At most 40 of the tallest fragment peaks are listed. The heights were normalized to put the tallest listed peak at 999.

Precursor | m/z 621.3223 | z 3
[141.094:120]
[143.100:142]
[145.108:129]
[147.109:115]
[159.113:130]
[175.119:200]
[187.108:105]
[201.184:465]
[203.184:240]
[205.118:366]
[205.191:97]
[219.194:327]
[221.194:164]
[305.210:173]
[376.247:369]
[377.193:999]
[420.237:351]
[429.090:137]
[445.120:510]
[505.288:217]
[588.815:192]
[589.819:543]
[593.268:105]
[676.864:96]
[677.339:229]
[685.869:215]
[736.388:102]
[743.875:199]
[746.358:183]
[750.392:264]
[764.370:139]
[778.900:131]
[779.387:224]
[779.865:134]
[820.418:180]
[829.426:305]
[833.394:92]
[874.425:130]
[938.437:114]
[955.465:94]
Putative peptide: (+304.21)-AEDGSSSK(+304.21)EGTSV (99%)
Modifications: an iTRAQ 8-plex tag on the N-terminus and an iTRAQ 8-plex tag on K8
Formula: C62[13C]14H128N20[15N]2O31
Precursor mass error: -4.1 ppm
Intensity explained: 35%
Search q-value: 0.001
From protein: Ribosome-binding protein 1 (Rrbp1, F1M853)
Protein positions: 1441-1453
Neutral mass: 1860.945 Da
Stretches of unproven order: D3-G4, S12-V13
Peak annotations:
[141.094:120] (unknown)
[143.100:142] (unknown)
[145.108:129] (unknown)
[147.109:115] (unknown)
[159.113:130] (unknown)
[175.119:200] (unknown)
[187.108:105] (y2-H2O)
[201.184:465] (unknown)
[203.184:240] (unknown)
[205.118:366] (y2)
[205.191:97] (unknown)
[219.194:327] (unknown)
[221.194:164] (unknown)
[305.210:173] (whole tag)
[376.247:369] (b1)
[377.193:999] (unknown)
[420.237:351] (unknown)
[429.090:137] (unknown)
[445.120:510] (unknown)
[505.288:217] (b2)
[588.815:192] (unknown)
[589.819:543] (unknown)
[593.268:105] (unknown)
[676.864:96] (b8-H2O++)
[677.339:229] (b4)
[685.869:215] (b8++)
[736.388:102] (unknown)
[743.875:199] (unknown)
[746.358:183] (b5-H2O)
[750.392:264] (b9++)
[764.370:139] (b5)
[778.900:131] (b10++)
[779.387:224] (unknown)
[779.865:134] (unknown)
[820.418:180] (b11-H2O++)
[829.426:305] (b11++)
[833.394:92] (b6-H2O)
[874.425:130] (unknown)
[938.437:114] (b7)
[955.465:94] (unknown)

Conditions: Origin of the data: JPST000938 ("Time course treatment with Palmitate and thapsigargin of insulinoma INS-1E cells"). The sample analysed here came from Rattus rattus. The sample: material: INS-1E insulinoma cells; strain: INS-1E. Digest: trypsin. Mass spectrometer: LTQ Orbitrap Velos. Fragmentation method: HCD.